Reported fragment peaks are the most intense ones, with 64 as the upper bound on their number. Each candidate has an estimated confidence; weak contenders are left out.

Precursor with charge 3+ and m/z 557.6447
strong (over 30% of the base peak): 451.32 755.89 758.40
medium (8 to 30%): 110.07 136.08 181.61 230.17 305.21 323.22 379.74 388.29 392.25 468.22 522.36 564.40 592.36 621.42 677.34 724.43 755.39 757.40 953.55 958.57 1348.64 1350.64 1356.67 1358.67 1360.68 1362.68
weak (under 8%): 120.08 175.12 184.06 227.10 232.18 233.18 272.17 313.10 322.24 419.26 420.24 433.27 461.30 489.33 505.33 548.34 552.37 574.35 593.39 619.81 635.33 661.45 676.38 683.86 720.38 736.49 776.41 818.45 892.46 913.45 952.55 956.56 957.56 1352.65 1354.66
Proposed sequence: [TMTpro]-DGAEVM[Oxidation]SPLK[TMTpro]
Reliability: 0.99
Precursor mass error: -5.0 ppm | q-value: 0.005 | Protein's organism: Homo sapiens | Precursor neutral mass: 1669.912 Da | Residues whose order the peaks leave open: G2-E4, M6-S7
Ions assigned:
tag ion 305.21
a1 392.25
b1 420.24
y1 451.32
y2 564.40
y3 661.45
b4 677.34
b5-H2O 758.40
b5 776.41

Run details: In terms of species, the sample is from Homo sapiens. The sample: material: Merkel cell carcinoma cells. Digestion was done with trypsin. MS instrument: Orbitrap Eclipse | fragmentation: HCD.